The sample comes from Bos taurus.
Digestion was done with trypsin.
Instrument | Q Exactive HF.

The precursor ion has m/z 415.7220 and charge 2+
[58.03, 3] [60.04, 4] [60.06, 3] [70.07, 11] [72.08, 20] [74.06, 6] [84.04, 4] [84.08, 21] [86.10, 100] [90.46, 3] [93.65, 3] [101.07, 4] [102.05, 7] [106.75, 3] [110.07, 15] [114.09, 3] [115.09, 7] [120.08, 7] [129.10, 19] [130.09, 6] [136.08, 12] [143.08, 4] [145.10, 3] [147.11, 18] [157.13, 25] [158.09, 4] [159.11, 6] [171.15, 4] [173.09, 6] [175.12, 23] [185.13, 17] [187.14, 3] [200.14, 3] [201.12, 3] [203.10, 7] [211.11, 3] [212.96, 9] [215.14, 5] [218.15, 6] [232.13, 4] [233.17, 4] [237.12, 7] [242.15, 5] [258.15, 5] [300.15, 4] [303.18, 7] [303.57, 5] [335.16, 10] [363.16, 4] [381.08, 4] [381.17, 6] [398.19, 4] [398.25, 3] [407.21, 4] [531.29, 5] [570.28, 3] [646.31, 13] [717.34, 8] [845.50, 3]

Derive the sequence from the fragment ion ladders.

The precursor at m/z 415.7220 with charge 2+ has a neutral mass of 829.429 Da.

The y-ion series, read from the C-terminus, with a start of 19.018 (water plus a proton):
y1 175.12: +156.10 = R
y2 303.18: +128.06 = Q
y4 531.29: +228.11 = a mass that would fit D + L/I, or E + V, or M + P
y5 646.31: +115.02 = D
y6 717.34: +71.03 = A
Between the last y ion and the whole peptide (MH+): 113.10 = L/I

b ladder, read from the N-terminal end, beginning with a proton (1.007):
b2 185.13: +184.12 = a mass that would fit A + L/I
b3 300.15: +115.02 = D

The steps fix LAD<228.11>QR, where a mass stands for residues that they leave open. Mass does not tell L from I, so L stands for either.

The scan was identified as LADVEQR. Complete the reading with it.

VE weighs 228.111, for the gap of 228.11.
Calculated mass 829.429 Da; observed 829.429 Da.

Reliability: 0.98
Assignments: imm. V at 72.08, imm. E-H2O at 84.04, imm. L/I at 86.10, imm. Q at 101.07, imm. E at 102.05, a2 at 157.13, y1-NH3 at 158.09, y1 at 175.12, b2 at 185.13, b3 at 300.15, y2 at 303.18, p-NH3 2+ at 407.21, y4 at 531.29, y5 at 646.31, y6 at 717.34